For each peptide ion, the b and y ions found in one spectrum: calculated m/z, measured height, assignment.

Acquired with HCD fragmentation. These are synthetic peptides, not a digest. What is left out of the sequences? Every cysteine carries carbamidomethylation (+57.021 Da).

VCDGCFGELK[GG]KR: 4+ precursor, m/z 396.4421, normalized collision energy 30
[175.119,170][y1] [260.106,260][b2] [303.214,140][y2]
[329.722,210][y4^2+] [331.194,20][y7^3+] [375.133,120][b3]
[394.243,270][y5^2+] [422.754,999][y6^2+] [432.155,110][b4]
[496.288,629][y7^2+] [545.352,250][y3] [576.303,40][y8^2+]
[592.185,60][b5] [604.814,60][y9^2+] [658.436,220][y4]
[662.327,30][y10^2+] [787.478,90][y5] [844.500,130][y6]

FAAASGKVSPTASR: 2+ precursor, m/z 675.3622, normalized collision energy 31
[175.119,357][y1] [219.113,642][b2] [290.150,785][b3]
[333.188,214][y3] [361.187,143][b4] [448.219,143][b5]
[451.756,71][y9^2+] [495.272,357][y10^2+] [505.241,71][b6]
[530.791,500][y11^2+] [531.289,571][y5] [566.309,856][y12^2+]
[601.828,500][y13^2+] [618.321,999][y6] [633.336,143][b7]
[717.389,856][y7] [732.404,214][b8] [845.484,357][y8]
[902.505,856][y9] [989.537,856][y10] [1060.575,357][y11]
[1131.612,214][y12]

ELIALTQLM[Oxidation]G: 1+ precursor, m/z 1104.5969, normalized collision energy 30
[223.075,410][y2] [243.134,430][b2] [336.159,629][y3]
[356.218,589][b3] [427.255,999][b4] [464.217,140][y4]
[540.339,280][b5] [565.265,280][y5] [641.387,200][b6]
[678.349,70][y6] [749.386,60][y7] [769.445,280][b7]
[882.529,160][b8]

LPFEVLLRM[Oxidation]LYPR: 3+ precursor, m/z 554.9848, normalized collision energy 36
[175.119,135][y1] [211.144,115][b2] [272.172,96][y2]
[435.235,38][y3] [482.773,38][y7^2+] [487.255,19][b4]
[539.315,135][y8^2+] [548.319,77][y4] [558.318,38][b9^2+]
[586.324,58][b5] [588.850,269][y9^2+] [653.371,730][y10^2+]
[726.905,999][y11^2+] [775.432,250][y12^2+]

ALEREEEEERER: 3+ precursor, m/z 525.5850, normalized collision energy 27
[175.119,170][y1] [185.128,80][b2] [230.635,180][y3^2+]
[295.156,999][y4^2+] [304.162,20][y2] [359.678,380][y5^2+]
[424.199,400][y6^2+] [429.204,30][b7^2+] [470.272,30][b4]
[488.720,220][y7^2+] [553.241,70][y8^2+] [599.315,110][b5]
[636.297,50][b10^2+] [695.813,50][y10^2+] [700.818,330][b11^2+]
[728.357,170][b6] [857.400,200][b7] [986.443,410][b8]
[1115.485,50][b9]

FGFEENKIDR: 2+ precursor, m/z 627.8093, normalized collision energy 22
[175.119,599][y1] [205.097,160][b2] [290.146,170][y2]
[352.166,150][b3] [387.709,20][y6^2+] [403.230,220][y3]
[452.230,200][y7^2+] [481.208,150][b4] [525.764,999][y8^2+]
[531.325,170][y4] [554.275,989][y9^2+] [645.368,400][y5]
[724.294,40][b6] [774.410,509][y6] [852.389,70][b7]
[903.453,410][y7] [965.473,70][b8] [1050.521,110][y8]
[1080.500,420][b9] [1107.543,70][y9]

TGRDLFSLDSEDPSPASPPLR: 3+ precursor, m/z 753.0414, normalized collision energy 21
[241.658,136][y4^2+] [369.219,726][y7^2+] [461.261,999][y9^2+]
[482.309,454][y4] [503.254,91][b9^2+] [518.775,227][y10^2+]
[546.770,91][b10^2+] [569.341,182][y5] [611.291,136][b11^2+]
[640.378,45][y6] [668.804,772][b12^2+] [690.357,136][b6]
[717.331,91][b13^2+] [737.430,726][y7] [760.847,272][b14^2+]
[777.389,91][b7] [824.462,136][y8] [844.892,45][b16^2+]
[888.408,182][b17^2+] [890.473,136][b8] [921.515,681][y9]
[1005.500,136][b9] [1036.542,182][y10] [1221.575,136][b11]
[1336.602,454][b12] [1520.686,136][b14]

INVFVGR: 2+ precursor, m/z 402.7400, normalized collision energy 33
[175.119,410][y1] [228.134,639][b2] [232.140,180][y2]
[327.203,50][b3] [331.209,579][y3] [478.277,999][y4]
[577.346,909][y5] [691.389,999][y6]

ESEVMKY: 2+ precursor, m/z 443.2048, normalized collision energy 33
[182.081,260][y1] [217.082,150][b2] [270.646,20][y4^2+]
[310.176,999][y2] [346.124,50][b3] [441.217,529][y3]
[445.193,20][b4] [540.285,220][y4] [669.328,100][y5]
[756.360,50][y6]